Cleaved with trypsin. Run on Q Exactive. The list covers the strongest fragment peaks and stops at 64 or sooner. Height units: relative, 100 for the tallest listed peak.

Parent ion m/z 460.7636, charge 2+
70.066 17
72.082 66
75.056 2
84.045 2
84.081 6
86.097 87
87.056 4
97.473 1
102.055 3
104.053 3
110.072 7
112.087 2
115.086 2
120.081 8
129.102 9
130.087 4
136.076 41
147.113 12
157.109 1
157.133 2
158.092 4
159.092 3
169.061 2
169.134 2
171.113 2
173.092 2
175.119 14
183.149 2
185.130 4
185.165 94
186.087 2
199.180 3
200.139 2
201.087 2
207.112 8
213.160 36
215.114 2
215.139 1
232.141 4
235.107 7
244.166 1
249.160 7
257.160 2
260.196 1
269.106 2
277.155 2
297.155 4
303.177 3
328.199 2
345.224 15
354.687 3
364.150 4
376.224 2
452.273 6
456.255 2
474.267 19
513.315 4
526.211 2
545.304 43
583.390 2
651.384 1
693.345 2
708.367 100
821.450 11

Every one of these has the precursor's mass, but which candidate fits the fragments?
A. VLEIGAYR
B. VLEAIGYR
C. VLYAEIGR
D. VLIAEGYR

VLYAEIGR (C).

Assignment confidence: firm
Peaks accounted for:
mz,ion
72.082,immonium V
84.045,immonium E-H2O
86.097,immonium L/I
102.055,immonium E
112.087,immonium R-NH3
136.076,immonium Y
157.109,y1-H2O
158.092,y1-NH3
171.113,internal IG
173.092,internal AE-CO
175.119,y1
185.165,a2
201.087,internal AE
207.112,internal YA-CO
213.160,b2
215.114,y2-NH3
232.141,y2
235.107,internal YA
249.160,internal LY-CO
277.155,internal LY
328.199,y3-NH3
345.224,y3
354.687,y6++
364.150,internal YAE
376.224,b3
456.255,y4-H2O
474.267,y4
545.304,y5
708.367,y6
821.450,y7